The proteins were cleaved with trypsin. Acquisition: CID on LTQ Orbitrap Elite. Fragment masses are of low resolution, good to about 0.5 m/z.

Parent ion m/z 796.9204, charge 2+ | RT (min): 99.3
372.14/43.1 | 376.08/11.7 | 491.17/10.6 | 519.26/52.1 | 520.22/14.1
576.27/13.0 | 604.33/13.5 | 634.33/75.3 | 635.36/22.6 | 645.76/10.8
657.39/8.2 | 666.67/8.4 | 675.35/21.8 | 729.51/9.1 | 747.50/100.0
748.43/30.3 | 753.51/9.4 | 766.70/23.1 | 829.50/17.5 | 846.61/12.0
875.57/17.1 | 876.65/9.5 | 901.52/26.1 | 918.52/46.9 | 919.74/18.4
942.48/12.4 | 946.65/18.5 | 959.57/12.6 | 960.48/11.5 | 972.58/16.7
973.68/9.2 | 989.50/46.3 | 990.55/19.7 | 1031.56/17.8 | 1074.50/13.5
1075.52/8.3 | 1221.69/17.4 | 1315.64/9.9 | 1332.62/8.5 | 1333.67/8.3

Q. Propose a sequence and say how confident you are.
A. FLDDLAK(carb)IDFPGAK
Reliability: fairly confident

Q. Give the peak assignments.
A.
* 747.50 = y7
* 634.33 = y6
* 519.26 = y5
* 918.52 = y8
* 989.50 = y9
* 372.14 = y4
* 748.43 = y7 isotope
* 901.52 = y8-NH3
* 635.36 = y6 isotope
* 675.35 = b6
* 990.55 = y9 isotope
* 829.50 = b7-NH3
* 1221.69 = b10
* 972.58 = y9-NH3
* 520.22 = y5 isotope
* 604.33 = b5
* 1074.50 = b9
* 576.27 = a5
* 959.57 = b8
* 942.48 = b8-NH3
* 376.08 = b3
* 491.17 = b4
* 1315.64 = y12-NH3
* 973.68 = y9-NH3 isotope
* 1332.62 = y12
* 1075.52 = b9 isotope
* 1333.67 = y12 isotope
* 657.39 = b6-H2O

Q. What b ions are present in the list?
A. b3, b4, b5, b6, b8, b9 and b10.

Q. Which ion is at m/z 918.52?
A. It is y8 at m/z 918.52: the last 8 residues (KIDFPGAK), charge 1+.

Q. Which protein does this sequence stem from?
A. Salt stress root protein RS1 (LOC123060814, A0A3B6EFP8, Triticum aestivum), residues 86 to 99; it is shared, with other genes numbering 4.

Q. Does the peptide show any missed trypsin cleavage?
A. No missed cleavages.